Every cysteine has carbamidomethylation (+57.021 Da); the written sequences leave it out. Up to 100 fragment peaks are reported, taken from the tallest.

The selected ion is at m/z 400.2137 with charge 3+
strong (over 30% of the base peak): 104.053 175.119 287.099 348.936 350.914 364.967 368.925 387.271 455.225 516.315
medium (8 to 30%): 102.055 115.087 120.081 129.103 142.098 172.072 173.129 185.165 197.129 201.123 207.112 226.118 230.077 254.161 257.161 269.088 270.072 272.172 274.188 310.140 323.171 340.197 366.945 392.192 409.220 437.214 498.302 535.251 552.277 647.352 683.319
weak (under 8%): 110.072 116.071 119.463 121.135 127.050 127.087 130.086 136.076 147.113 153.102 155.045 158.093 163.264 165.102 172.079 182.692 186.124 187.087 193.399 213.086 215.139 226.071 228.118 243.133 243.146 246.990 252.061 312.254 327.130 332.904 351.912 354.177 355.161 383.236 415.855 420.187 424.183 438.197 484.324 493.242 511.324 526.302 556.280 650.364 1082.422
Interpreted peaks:
175.119,y1 +R
274.188,y2 +V
387.271,y3 +L
516.315,y4 +E
647.352,y5 +M
243.146,b2 +KN
340.197,b3 +P
455.225,b4 +D
228.118,b4++
552.277,b5 +P
683.319,b6 +M
158.093,y1-NH3
257.161,y2-NH3
498.302,y4-H2O
226.118,b2-NH3
323.171,b3-NH3
437.214,b4-H2O
438.197,b4-NH3
535.251,b5-NH3
310.140,PDP internal
327.130,NPD internal
424.183,NPDP internal
102.055,E immonium
104.053,M immonium
Likeliest peptide: KNPDPMELVR
Probability correct: 0.99
Lower-ranked matches: none found
PTMs: none; Error: +1.4 ppm; Cleavages seen: 8 of 9; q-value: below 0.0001

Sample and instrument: The sample: organism: Arabidopsis thaliana; strain: Col-0; material: purified chloroplasts from rosette leaves; time: about 9 weeks after sowing; medium: potting mix, short day (10 h light); extract: PreOmics iST lysis, S-trap tryptic digest. Enzyme used for proteolysis: trypsin. Setup: Q Exactive HF, HCD.